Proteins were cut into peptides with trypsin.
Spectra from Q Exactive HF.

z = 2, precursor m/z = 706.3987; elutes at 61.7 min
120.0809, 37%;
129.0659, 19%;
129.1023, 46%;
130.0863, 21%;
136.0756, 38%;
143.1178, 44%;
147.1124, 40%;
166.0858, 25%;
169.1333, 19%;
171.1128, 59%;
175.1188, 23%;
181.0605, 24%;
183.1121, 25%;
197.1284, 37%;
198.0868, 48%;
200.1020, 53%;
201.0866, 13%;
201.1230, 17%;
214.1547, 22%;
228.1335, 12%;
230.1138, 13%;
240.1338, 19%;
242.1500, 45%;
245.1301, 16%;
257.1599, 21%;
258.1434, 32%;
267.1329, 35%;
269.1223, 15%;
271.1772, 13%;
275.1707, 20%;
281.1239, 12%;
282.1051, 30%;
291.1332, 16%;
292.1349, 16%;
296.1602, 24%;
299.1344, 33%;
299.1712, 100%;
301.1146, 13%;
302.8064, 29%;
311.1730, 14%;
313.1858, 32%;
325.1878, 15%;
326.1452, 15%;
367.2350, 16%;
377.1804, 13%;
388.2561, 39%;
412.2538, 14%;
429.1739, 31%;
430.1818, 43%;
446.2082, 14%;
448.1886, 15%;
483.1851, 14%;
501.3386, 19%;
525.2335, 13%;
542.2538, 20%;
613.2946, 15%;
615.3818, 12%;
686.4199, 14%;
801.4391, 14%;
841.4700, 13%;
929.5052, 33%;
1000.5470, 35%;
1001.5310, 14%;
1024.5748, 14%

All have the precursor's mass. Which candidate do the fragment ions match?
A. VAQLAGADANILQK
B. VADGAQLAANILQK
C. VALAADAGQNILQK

A (VAQLAGADANILQK).

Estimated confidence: secure
Assigned peaks:
* 129.1023 = y1-H2O
* 130.0863 = y1-NH3
* 143.1178 = a2
* 147.1124 = y1
* 171.1128 = b2
* 200.1020 = internal-AGA
* 242.1500 = internal-LAG
* 257.1599 = y2-H2O
* 258.1434 = y2-NH3
* 271.1772 = a3
* 275.1707 = y2
* 299.1712 = b3
* 301.1146 = internal-DAN
* 313.1858 = internal-AQL
* 388.2561 = y3
* 412.2538 = b4
* 501.3386 = y4
* 615.3818 = y5
* 686.4199 = y6
* 801.4391 = y7
* 929.5052 = y9
* 1000.5470 = y10